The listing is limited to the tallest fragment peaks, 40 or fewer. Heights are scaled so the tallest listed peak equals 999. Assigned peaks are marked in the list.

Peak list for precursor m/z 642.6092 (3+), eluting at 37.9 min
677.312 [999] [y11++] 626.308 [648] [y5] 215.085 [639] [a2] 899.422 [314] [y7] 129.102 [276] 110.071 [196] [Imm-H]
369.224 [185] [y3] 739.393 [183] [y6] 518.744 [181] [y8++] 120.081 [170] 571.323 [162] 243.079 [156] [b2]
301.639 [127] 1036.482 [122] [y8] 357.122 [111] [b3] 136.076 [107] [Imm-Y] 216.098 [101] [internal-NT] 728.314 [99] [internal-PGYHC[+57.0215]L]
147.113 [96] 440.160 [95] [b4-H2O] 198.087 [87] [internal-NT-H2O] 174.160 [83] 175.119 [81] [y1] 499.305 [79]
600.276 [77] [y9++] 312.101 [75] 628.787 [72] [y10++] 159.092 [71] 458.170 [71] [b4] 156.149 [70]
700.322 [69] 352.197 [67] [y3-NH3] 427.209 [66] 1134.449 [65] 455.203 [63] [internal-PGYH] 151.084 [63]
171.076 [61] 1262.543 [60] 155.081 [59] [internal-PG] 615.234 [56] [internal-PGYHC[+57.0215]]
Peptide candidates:
  C[+39.9949]VNTDPGYHC[+57.0215]LPC[+57.0215]PPR (75%)
Neutral mass: 1924.806 Da

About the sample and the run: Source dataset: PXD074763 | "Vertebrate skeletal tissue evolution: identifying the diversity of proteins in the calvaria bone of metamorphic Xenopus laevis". The sample under study is from Xenopus laevis. Sample conditions: material: calvaria bone (frontoparietal); time: stage NF60 (metamorphic tadpole). Digested with trypsin. Spectra were recorded on Q Exactive HF-X using HCD fragmentation.